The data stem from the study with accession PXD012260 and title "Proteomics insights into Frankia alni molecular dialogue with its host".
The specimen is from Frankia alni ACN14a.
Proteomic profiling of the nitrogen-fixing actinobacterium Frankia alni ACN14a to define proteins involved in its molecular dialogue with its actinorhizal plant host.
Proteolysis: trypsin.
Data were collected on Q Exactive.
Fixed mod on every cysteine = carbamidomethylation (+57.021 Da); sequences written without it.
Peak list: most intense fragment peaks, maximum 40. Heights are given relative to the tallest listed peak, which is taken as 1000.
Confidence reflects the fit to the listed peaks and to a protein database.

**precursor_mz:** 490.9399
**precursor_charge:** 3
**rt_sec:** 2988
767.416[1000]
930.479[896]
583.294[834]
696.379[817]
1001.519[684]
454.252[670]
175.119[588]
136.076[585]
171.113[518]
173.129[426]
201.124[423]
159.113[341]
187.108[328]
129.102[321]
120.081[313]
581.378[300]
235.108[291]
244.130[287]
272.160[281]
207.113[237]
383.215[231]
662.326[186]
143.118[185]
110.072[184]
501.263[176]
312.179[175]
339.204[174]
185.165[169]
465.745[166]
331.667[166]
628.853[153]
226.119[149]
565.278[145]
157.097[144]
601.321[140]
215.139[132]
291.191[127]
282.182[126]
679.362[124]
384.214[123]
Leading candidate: IGVSLAYALEAAHR
Confidence: firm
Molecular formula: C66H107N19O19; Precursor error: -0.8 ppm; Matched intensity: 86%; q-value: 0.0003; Source protein: non-specific serine/threonine protein kinase (FRAAL3292, Q0RKM1); Organism: Frankia alni
Annotated peaks: 110.072 [H immonium], 129.102 [internal GV-CO], 136.076 [Y immonium], 143.118 [a2], 157.097 [internal GV], 159.113 [internal VS-CO], 171.113 [b2], 173.129 [internal SL-CO], 175.119 [y1], 187.108 [internal VS], 201.124 [internal SL], 207.113 [internal AY-CO], 226.119 [internal GVS-H2O], 235.108 [internal AY], 244.130 [internal GVS], 272.160 [internal SLA], 312.179 [y2], 339.204 [b4-H2O], 383.215 [y3], 384.214 [y7 2+], 454.252 [y4], 465.745 [y8 2+], 501.263 [y9 2+], 583.294 [y5], 601.321 [y11 2+], 679.362 [y13 2+], 696.379 [y6], 767.416 [y7], 930.479 [y8], 1001.519 [y9]